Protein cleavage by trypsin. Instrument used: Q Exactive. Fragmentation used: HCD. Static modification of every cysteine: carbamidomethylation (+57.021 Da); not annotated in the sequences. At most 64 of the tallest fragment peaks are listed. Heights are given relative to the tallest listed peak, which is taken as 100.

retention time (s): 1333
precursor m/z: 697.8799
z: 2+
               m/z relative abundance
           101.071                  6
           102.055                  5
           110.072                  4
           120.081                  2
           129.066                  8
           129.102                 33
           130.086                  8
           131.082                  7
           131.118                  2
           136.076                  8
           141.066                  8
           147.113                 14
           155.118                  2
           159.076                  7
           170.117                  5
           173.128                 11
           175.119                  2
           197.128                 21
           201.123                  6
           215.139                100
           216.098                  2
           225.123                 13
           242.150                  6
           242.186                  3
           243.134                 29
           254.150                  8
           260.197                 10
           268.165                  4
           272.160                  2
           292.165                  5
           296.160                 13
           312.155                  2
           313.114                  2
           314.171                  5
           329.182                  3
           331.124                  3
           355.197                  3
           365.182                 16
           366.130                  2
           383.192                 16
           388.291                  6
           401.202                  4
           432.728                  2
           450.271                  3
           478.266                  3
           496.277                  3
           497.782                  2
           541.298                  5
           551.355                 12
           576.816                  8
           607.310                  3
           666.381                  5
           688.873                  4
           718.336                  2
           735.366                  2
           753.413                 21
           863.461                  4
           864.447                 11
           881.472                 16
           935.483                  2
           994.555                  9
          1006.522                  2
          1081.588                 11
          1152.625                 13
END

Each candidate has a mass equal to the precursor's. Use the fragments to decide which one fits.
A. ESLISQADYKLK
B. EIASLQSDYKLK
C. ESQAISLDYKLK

Candidate B: EIASLQSDYKLK. Matched b and y fragment ions: 5 for A, 16 for B and 5 for C.

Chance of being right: 0.99
Ion assignments:
Q immonium 101.071
a1 102.055
y1-H2O 129.102
y1-NH3 130.086
int. AS-CO 131.082
Y immonium 136.076
int. AS-H2O 141.066
y1 147.113
int. AS 159.076
int. SL-CO 173.128
int. SL 201.123
a2 215.139
int. QS 216.098
b2-H2O 225.123
int. LQ 242.150
y2-H2O 242.186
b2 243.134
int. IAS-H2O 254.150
y2 260.197
int. IAS 272.160
int. YK 292.165
b3-H2O 296.160
int. QSD-H2O 313.114
b3 314.171
int. SLQ 329.182
int. QSD 331.124
int. SDY 366.130
b4-H2O 383.192
y3 388.291
b4 401.202
y7-NH3(2+) 432.728
b5-H2O 496.277
y8(2+) 497.782
y9(2+) 541.298
y4 551.355
y10(2+) 576.816
y5 666.381
p-H2O(2+) 688.873
y6 753.413
y7-H2O 863.461
y7-NH3 864.447
y7 881.472
y8 994.555
y9 1081.588
y10 1152.625